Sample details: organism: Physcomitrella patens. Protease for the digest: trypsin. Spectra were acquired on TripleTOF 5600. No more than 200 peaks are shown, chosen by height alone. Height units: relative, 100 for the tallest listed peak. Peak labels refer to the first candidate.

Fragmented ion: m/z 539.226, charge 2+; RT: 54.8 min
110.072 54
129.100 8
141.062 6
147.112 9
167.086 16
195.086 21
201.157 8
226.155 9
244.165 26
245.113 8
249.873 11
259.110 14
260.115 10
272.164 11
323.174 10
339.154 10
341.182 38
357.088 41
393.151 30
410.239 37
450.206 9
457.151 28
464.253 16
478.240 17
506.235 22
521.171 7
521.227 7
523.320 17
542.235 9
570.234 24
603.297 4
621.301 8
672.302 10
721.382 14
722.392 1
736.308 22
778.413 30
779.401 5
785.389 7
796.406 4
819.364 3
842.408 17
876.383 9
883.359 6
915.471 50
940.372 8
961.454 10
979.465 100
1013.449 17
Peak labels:
* 147.112 = y1+
* 244.165 = y2+
* 621.301 = y5+
* 883.359 = y7+
* 940.372 = y8+
* 195.086 = b2+
* 457.151 = b4+
* 570.234 = b5+
* 129.100 = y1-H2O+
* 226.155 = y2-H2O+
* 393.151 = y3-H2O+
* 410.239 = y4-H3PO4+
* 523.320 = y5-H3PO4+
* 603.297 = y5-H2O+
* 785.389 = y7-H3PO4+
* 819.364 = y7-CH4SO+
* 842.408 = y8-H3PO4+
* 876.383 = y8-CH4SO+
* 506.235 = b5-CH4SO+
* 736.308 = b7-H3PO4+
* 542.235 = a5+
* 110.072 = Imm-H
Possible sequences:
1. HGM(ox)DLPS(ph)PK, 0.99
Modified residues: oxidation on M3 and phosphorylation on S7 | Molecular formula: C42H69N12O17PS | Monoisotopic mass: 1076.4362 Da | Explained intensity: 44% | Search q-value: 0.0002 | Order not shown by the fragments: M3-D4, P6-S7